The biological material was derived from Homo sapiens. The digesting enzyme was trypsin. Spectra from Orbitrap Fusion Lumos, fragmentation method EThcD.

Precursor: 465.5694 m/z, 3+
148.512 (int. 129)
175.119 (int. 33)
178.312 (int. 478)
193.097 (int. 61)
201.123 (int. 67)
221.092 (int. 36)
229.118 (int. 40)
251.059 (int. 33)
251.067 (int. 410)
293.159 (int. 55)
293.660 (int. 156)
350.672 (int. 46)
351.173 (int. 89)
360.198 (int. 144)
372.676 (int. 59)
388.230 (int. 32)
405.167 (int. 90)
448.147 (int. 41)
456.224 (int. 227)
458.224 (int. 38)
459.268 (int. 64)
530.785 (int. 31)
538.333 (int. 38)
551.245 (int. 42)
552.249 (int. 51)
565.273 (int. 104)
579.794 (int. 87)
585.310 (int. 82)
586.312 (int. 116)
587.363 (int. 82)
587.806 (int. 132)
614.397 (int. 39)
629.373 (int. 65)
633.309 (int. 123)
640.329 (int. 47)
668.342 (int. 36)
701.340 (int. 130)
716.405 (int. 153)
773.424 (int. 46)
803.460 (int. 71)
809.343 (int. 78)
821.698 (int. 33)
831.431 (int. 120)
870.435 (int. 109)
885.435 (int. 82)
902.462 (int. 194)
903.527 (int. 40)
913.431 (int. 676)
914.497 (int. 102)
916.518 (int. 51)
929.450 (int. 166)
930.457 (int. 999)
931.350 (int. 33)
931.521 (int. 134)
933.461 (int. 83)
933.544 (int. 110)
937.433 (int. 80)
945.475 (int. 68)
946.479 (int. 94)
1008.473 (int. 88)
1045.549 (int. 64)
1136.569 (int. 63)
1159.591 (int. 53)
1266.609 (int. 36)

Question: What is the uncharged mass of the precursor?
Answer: Computed: 1393.686 Da. Method: (m/z − 1.00728) × 3.

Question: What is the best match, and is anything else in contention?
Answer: GYNVNDEKAKEK
Confidence: firm

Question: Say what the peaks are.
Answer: 193.097 (a2), 221.092 (b2), 388.230 (z3), 459.268 (z4), 530.785 (y9^2), 565.273 (c5), 579.794 (z10^2), 587.363 (z5), 587.806 (y10^2), 633.309 (c11^2), 716.405 (z6), 809.343 (c7), 831.431 (z7), 937.433 (c8), 945.475 (z8), 946.479 (z8+H), 1008.473 (c9), 1045.549 (z9+H), 1136.569 (c10), 1159.591 (z10+H)

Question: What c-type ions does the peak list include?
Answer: c5, c7, c8, c9, c10 and c11.

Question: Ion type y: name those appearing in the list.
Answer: y9 and y10.